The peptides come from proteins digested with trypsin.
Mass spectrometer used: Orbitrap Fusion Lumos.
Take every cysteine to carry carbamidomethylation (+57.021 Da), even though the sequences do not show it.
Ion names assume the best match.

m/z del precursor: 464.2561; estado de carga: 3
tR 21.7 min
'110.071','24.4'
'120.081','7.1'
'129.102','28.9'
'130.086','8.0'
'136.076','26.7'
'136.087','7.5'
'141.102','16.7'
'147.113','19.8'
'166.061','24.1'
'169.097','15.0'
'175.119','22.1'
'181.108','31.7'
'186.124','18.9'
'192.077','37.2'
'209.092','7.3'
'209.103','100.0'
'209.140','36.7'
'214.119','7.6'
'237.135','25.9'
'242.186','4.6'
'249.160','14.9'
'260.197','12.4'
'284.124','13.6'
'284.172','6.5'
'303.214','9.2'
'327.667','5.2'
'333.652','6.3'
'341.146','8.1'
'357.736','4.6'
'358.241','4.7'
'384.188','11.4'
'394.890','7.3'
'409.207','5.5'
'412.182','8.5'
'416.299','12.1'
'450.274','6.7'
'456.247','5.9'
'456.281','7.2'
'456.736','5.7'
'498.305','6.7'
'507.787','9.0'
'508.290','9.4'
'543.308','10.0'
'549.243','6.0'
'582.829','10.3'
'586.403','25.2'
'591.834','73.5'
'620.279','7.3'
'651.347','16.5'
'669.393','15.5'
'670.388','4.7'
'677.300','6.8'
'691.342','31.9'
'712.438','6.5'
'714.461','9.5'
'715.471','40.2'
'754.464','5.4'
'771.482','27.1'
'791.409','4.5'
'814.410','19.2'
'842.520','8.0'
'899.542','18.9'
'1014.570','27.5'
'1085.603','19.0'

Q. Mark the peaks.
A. imm H 110.071 | int. PA-CO 141.102 | int. PA 169.097 | y1 175.119 | a2 181.108 | b2 209.103 | int. IK 242.186 | int. PAD 284.124 | y2 303.214 | int. PADG 341.146 | y6^2 357.736 | y12^3 394.890 | int. PADGA 412.182 | y3 416.299 | y9^2 450.274 | y10^2 507.787 | y10^2+i 508.290 | y11^2 543.308 | b6 549.243 | y12-H2O^2 582.829 | y5 586.403 | y12^2 591.834 | b7 620.279 | b8 677.300 | y6 714.461 | y7-NH3 754.464 | y7 771.482 | y8 842.520 | y9 899.542 | y10 1014.570 | y11 1085.603

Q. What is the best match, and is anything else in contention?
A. AHPADGAGQGLIKR
Confidence: confident, 99%
Alternatives: none close